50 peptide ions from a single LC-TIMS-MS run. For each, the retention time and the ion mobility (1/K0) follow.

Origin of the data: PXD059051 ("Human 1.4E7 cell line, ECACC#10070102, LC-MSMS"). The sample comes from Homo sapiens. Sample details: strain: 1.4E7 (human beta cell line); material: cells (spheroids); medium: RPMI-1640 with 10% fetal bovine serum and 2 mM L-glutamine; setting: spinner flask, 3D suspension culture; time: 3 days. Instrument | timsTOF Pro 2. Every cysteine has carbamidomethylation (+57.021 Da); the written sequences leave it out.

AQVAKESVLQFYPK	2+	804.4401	26.8	1.083
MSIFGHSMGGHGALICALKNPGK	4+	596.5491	29.9	0.890
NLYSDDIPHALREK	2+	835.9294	21.9	1.053
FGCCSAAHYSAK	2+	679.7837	9.1	0.966
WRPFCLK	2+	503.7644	25.2	0.845
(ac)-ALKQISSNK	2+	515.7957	14.2	0.827
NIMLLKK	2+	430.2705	16.4	0.767
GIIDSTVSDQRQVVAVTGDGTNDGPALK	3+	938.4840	29.1	1.124
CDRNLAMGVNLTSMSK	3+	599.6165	26.4	0.874
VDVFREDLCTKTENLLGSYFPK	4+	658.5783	38.7	0.864
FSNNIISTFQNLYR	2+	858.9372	41.6	1.077
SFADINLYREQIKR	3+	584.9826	26.0	0.824
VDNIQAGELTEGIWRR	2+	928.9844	31.7	1.144
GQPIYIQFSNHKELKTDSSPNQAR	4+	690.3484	20.3	0.909
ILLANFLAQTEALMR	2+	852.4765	42.4	1.125
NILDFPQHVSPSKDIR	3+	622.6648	26.5	0.883
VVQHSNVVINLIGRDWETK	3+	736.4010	33.5	0.960
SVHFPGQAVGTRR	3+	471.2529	12.5	0.780
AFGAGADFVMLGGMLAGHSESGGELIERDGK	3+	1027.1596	40.6	1.240
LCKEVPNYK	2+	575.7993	9.8	0.907
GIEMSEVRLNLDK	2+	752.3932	28.2	1.041
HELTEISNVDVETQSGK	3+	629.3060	19.3	0.915
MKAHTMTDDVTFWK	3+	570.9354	24.4	0.796
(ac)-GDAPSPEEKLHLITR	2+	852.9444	25.3	1.087
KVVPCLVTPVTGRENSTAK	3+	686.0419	18.0	0.947
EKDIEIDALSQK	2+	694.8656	19.5	0.955
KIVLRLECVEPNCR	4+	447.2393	22.9	0.773
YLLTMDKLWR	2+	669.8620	34.7	0.969
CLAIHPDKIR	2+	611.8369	13.5	0.933
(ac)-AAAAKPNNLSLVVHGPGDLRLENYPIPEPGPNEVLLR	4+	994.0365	38.9	1.108
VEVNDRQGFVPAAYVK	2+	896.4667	24.9	1.100
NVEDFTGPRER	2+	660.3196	12.6	0.917
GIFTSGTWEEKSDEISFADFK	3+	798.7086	37.3	1.011
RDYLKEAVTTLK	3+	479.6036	22.7	0.827
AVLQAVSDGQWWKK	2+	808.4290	30.6	1.096
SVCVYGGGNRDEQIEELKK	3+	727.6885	17.0	0.947
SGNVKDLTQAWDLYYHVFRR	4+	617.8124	38.6	0.813
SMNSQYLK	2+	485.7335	12.2	0.803
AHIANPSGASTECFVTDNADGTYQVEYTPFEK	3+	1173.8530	32.0	1.092
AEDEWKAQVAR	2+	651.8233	13.0	0.917
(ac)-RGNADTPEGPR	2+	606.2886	9.6	0.899
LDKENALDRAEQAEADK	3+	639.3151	14.9	0.846
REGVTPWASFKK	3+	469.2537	18.9	0.766
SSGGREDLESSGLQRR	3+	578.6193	9.0	0.852
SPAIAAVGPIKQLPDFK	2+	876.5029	33.1	1.141
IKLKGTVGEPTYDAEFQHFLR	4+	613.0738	30.8	0.911
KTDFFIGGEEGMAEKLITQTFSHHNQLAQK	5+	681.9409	39.0	0.896
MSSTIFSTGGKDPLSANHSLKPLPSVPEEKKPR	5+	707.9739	25.2	0.956
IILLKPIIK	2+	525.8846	30.7	0.922
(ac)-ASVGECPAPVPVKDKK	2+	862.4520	14.3	1.043